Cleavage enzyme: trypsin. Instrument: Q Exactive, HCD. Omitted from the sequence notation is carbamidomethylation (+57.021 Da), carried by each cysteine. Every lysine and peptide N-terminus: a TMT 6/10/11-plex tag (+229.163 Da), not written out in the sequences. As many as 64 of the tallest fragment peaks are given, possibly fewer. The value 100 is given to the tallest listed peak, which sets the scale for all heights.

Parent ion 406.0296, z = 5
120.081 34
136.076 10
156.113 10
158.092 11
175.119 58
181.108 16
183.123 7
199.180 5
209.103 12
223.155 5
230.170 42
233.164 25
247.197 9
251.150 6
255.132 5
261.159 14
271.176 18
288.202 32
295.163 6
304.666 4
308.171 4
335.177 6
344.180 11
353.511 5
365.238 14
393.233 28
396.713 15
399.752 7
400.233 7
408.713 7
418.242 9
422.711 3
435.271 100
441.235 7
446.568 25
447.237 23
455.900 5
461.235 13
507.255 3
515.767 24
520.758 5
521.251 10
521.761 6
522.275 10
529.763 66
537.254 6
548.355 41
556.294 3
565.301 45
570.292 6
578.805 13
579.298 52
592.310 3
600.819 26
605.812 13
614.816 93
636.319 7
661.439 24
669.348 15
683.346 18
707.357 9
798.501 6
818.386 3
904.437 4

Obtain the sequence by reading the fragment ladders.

Given a precursor m/z of 406.0296 and a charge of 5+, the neutral mass equals 2025.112 Da.

From a start of water plus a proton (19.018), the y ions read from the C-terminal end:
y1 175.119: +156.101 = R
y2 288.202: +113.083 = L/I
y3 435.271: +147.069 = F
y4 548.355: +113.084 = L/I
y5 661.439: +113.084 = L/I
y6 798.501: +137.062 = H
Intact peptide (MH+) less the final y ion: 1227.62 = unidentified residues

We read the b series from the N-terminus, starting from a proton (1.007):
b1 393.233: +392.226 = Y with the terminal +229.16
b2 522.275: +129.042 = E
b3 579.298: +57.023 = G
b4 636.319: +57.021 = G

From b 636.319, y 798.501 and the neutral mass: 592.31 = unidentified residues

Sequence with mass gaps: YEGG(592.31 Da)HLLFLR. Mass does not tell L from I, so L stands for either.

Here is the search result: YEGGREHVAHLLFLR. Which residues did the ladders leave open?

592.31: REHVA, 592.308 by calculation
The peptide's calculated mass is 2025.111 Da.

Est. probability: 0.99
Annotated peaks: 120.081 [imm F]; 136.076 [imm Y]; 158.092 [y1-NH3]; 175.119 [y1]; 181.108 [internal AH-CO]; 209.103 [internal AH]; 223.155 [internal HL-CO]; 230.170 [tag ion]; 233.164 [internal LF-CO]; 251.150 [internal HL]; 261.159 [internal LF]; 271.176 [y2-NH3]; 288.202 [y2]; 308.171 [internal HVA]; 353.511 [b7^3]; 365.238 [a1]; 393.233 [b1]; 396.713 [b5^2]; 399.752 [y6^2]; 418.242 [y3-NH3]; 435.271 [y3]; 455.900 [b10^3]; 461.235 [b6^2]; 520.758 [b7-H2O^2]; 521.251 [b7-NH3^2]; 522.275 [b2]; 529.763 [b7^2]; 548.355 [y4]; 570.292 [b8-H2O^2]; 579.298 [b3]; 605.812 [b9-H2O^2]; 614.816 [b9^2]; 636.319 [b4]; 661.439 [y5]; 683.346 [b10^2]; 798.501 [y6]; 904.437 [b6-NH3]